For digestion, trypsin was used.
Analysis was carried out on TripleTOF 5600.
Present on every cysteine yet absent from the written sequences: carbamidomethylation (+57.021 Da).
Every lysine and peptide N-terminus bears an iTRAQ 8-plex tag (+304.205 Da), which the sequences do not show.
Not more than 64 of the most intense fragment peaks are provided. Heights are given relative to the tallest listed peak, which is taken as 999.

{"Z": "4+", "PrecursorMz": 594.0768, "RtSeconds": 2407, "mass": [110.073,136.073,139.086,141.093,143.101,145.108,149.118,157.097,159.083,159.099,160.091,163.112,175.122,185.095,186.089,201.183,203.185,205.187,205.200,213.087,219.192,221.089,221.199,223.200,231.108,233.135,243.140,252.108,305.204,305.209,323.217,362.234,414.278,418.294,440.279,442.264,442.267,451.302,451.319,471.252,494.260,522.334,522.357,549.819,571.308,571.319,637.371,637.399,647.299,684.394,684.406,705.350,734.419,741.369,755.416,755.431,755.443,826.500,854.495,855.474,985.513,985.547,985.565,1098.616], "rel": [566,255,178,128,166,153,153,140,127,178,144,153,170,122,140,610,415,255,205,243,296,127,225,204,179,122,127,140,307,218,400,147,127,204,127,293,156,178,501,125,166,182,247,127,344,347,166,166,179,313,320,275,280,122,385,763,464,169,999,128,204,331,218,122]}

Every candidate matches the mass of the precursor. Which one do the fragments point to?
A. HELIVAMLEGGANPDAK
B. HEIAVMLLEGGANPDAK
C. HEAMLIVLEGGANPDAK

HEIAVMLLEGGANPDAK, listed as B.

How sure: 99%
Explained peaks:
m/z 854.495: b5
m/z 755.431: b4
m/z 110.073: immonium H
m/z 451.319: y1
m/z 571.319: b2
m/z 985.547: b6
m/z 684.394: b3
m/z 734.419: y4
m/z 522.357: y2
m/z 305.209: whole tag
m/z 826.500: a5
m/z 637.371: y3
m/z 442.267: b1
m/z 414.278: a1
m/z 549.819: b7^2+
m/z 1098.616: b7